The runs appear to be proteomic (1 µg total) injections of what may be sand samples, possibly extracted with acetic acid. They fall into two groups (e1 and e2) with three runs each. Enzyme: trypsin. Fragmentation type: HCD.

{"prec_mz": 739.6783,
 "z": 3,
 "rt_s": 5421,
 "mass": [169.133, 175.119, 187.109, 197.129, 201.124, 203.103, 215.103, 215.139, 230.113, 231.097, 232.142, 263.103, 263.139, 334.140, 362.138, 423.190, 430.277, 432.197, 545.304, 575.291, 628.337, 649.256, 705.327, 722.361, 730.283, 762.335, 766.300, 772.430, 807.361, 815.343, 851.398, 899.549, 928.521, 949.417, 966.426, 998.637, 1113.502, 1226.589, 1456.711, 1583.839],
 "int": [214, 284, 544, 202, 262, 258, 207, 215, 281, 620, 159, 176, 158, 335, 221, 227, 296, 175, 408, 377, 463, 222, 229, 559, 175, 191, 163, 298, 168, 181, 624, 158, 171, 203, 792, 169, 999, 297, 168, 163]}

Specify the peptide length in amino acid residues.
19 residues long.

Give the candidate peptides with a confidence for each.
TEMADTITQLFDEFNTNAR
Match probability: 99%

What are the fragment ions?
1113.502 = y9, 966.426 = y8, 851.398 = y7, 231.097 = b2, 722.361 = y6, 575.291 = y5, 334.140 = a3, 1226.589 = y10, 175.119 = y1, 230.113 = internal TQ, 203.103 = a2, 705.327 = y6-NH3, 649.256 = b6, 362.138 = b3, 215.139 = internal TI, 949.417 = y8-NH3, 197.129 = internal TI-H2O, 762.335 = b7, 263.103 = internal FD

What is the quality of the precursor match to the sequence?
The calculated m/z equals 739.6758; accordingly, the error equals +3.4 ppm.

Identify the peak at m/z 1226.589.
m/z 1226.589 is identified as y10, representing the last 10 residues (LFDEFNTNAR), charge 1+.

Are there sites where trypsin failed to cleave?
None present.

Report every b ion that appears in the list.
b2, b3, b6 and b7.